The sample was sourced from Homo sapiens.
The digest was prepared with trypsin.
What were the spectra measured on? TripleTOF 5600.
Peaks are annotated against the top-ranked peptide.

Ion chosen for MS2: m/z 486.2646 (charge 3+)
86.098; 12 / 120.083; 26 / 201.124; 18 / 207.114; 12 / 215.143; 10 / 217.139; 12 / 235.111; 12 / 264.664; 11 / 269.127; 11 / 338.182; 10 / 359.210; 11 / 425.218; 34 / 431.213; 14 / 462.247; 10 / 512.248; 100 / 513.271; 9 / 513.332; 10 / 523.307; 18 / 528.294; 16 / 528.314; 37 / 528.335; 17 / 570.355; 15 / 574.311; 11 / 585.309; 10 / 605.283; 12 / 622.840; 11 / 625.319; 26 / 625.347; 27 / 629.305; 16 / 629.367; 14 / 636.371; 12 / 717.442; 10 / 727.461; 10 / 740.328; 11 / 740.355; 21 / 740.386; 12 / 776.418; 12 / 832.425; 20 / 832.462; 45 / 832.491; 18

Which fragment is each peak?
imm L/I 86.098 | imm F 120.083 | VT internal 201.124 | y2 338.182 | y3 425.218 | y4 512.248 | b5 513.332 | b6 570.355 | y5 625.319 | b7 717.442 | y6 740.355 | b8 832.462

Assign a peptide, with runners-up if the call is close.
- KVTIAGFDLSSYR (0.99)

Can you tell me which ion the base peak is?
That's y4 at m/z 512.248, in other words the last 4 residues (SSYR), charge 1+.

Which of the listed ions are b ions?
b5, b6, b7 and b8.

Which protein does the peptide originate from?
Protein-tyrosine sulfotransferase 2 (TPST2, O60704), residues 196 to 208.